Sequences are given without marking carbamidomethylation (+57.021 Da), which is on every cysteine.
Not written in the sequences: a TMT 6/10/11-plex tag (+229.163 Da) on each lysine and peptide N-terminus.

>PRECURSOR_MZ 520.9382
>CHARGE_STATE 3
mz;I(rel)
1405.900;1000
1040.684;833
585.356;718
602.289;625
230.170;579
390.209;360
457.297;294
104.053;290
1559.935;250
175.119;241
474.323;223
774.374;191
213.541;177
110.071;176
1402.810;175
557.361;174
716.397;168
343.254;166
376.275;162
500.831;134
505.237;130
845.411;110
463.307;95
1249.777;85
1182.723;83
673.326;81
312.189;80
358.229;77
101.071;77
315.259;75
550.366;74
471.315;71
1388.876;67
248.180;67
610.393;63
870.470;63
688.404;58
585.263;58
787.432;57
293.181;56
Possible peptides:
#1 INQMATAPDSQR | near certain, 99%
Chemical formula: C61[13C]4H110N19[15N]O22S
Monoisotopic mass: 1559.7929 Da
Precursor error: -0.1 ppm
Bonds covered: 10 of 11
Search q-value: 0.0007
Protein match: Structural maintenance of chromosomes protein 3 (SMC3, Q9UQE7)
Location: 144-155
Organism: Homo sapiens
Precursor neutral mass: 1559.793 Da
Residues the ladder does not order: S10-Q11
Ion assignments: immonium Q (101.071), immonium M (104.053), y1 (175.119), whole tag (230.170), a1 (315.259), b1 (343.254), y3 (390.209), b2 (457.297), y4 (505.237), a3 (557.361), y5-NH3 (585.263), b3 (585.356), y5 (602.289), y6 (673.326), a4 (688.404), b4 (716.397), y7 (774.374), b5 (787.432), y8 (845.411), b6-H2O (870.470)

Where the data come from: The origin of the sample is Homo sapiens. Conditions of this sample: material: esophageal biopsy; multiplexed: Barrett's esophagus, paired adjacent normal and non-Barrett's control biopsies. Cleavage enzyme: trypsin. MS used: Q Exactive HF-X. Charge deconvolution was applied to those fragments whose charge was readable.